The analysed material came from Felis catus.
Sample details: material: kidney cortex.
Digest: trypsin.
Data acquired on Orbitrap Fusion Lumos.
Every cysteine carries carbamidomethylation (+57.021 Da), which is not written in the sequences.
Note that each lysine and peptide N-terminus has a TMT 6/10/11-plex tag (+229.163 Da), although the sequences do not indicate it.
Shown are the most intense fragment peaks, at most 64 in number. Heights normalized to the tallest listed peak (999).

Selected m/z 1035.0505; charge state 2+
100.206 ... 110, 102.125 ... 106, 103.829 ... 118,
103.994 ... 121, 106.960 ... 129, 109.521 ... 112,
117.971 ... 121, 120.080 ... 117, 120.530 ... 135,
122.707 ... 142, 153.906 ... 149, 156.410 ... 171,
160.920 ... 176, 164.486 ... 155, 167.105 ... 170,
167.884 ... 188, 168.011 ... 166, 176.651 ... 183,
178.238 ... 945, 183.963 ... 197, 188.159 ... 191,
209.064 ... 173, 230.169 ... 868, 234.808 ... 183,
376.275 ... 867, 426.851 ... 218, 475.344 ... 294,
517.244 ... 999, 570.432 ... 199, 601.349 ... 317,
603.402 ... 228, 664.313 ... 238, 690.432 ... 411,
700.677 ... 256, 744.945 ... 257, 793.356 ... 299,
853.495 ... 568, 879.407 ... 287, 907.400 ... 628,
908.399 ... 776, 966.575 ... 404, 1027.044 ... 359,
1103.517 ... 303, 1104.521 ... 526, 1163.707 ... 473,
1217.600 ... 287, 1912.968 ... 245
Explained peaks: [(376.275, "y1 +K"), (475.344, "y2 +V"), (603.402, "y4 +GA"), (690.432, "y5 +S"), (853.495, "y6 +Y"), (966.575, "y7 +L"), (517.244, "b3 +DGD"), (664.313, "b4 +F"), (793.356, "b5 +E"), (907.400, "b6 +N"), (1103.517, "b8 +PV"), (879.407, "a6"), (120.080, "immonium F"), (230.169, "tag ion")]
Likeliest peptide: DGDFENPVLYSGAVK (prob. 0.99)
Modifications: only the fixed ones
Monoisotopic mass: 2068.0883 Da
Precursor mass error: -0.9 ppm
Share of listed intensity explained: 45%
Protein: Endoplasmic reticulum resident protein 29 (ERP29, A0ABI8AEB0)
Residues: 123-137
Species: Felis catus